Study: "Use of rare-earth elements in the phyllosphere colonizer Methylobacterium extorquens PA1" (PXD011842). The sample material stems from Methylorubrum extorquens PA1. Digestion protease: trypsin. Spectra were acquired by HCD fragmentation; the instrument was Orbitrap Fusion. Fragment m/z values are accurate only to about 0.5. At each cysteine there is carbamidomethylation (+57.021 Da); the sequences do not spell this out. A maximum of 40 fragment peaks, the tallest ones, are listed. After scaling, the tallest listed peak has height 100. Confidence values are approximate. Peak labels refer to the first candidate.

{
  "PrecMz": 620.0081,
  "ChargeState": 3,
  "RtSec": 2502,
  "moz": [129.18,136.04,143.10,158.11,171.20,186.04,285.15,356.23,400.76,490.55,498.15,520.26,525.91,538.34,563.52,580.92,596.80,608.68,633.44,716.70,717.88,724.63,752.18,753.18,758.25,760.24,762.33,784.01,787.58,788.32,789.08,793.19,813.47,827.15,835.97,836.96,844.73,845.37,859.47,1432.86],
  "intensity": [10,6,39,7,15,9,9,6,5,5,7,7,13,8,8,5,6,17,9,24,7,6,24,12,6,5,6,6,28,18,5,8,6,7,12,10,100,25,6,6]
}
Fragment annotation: y4 (520.26); y6 (762.33); y12(2+) (716.70); y13(2+) (752.18); y14(2+) (787.58); y15(2+) (844.73); y15(3+) (563.52); b2 (171.20); b3 (285.15); b4 (356.23); b6 (498.15); y1-H2O (129.18); a2 (143.10)
Putative IDs: {"AVNAAADKLEINKEMLK": 0.90}
Modified residues: none; Calculated monoisotopic mass: 1857.0030 Da; Mass error: -0.3 ppm; Explained intensity: 54%; Cleavages seen: 7 of 16; Protein: Fe-S cluster assembly ATPase SufC (sufC, A0A1S1P444); Protein positions: 123-139; Organism: Methylorubrum extorquens; Precursor neutral mass: 1857.002 Da